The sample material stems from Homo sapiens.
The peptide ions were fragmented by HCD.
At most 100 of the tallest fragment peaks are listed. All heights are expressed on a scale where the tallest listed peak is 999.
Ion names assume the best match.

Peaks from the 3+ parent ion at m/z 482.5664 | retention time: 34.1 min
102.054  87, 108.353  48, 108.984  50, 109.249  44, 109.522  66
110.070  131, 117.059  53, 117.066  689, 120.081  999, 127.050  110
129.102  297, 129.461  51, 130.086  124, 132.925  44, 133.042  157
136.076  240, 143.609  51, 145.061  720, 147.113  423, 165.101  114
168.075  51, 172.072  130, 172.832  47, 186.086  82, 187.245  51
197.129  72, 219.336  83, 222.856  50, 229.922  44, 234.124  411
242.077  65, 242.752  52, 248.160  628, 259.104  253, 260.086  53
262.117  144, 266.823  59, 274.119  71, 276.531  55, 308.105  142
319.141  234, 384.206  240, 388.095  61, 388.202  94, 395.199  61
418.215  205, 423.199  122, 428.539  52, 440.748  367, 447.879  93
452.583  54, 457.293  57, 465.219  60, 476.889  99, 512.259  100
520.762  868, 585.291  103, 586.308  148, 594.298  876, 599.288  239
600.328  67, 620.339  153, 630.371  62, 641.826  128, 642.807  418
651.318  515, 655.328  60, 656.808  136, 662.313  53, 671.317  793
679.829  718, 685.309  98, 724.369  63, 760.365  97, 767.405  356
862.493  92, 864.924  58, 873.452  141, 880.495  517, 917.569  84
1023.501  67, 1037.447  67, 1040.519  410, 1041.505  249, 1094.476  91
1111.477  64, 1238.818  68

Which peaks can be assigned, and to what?
ion	m/z
y1	147.113
y2	248.160
y5	620.339
y6	767.405
y6^2	384.206
y7	880.495
y7^2	440.748
y8	1040.519
y8^2	520.762
y9^2	594.298
y10^2	651.318
y11^2	679.829
b2	145.061
b3	259.104
y1-18	129.102
y1-17	130.086
y8-17	1023.501
y9-18^2	585.291
y10-17^2	642.807
y11-17^2	671.317
b2-18	127.050
b3-17	242.077
a2	117.066
parent-17^3	476.889
int GN	172.072
int NF-28	234.124
int NF	262.117
int FC(+57.02)	308.105
int GNF	319.141
imm E	102.054
imm F	120.081
imm C(cam)	133.042

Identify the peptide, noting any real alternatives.
SGNFC(+57.02)LFRSETK
Assignment confidence: 99%

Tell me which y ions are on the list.
y1, y2, y5, y6, y7, y8, y9, y10 and y11.

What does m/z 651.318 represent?
m/z 651.318 represents y10^2, namely the last 10 residues (NFCLFRSETK), charge 2+.

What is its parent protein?
Serotransferrin (TF, P02787), residues 635 to 646.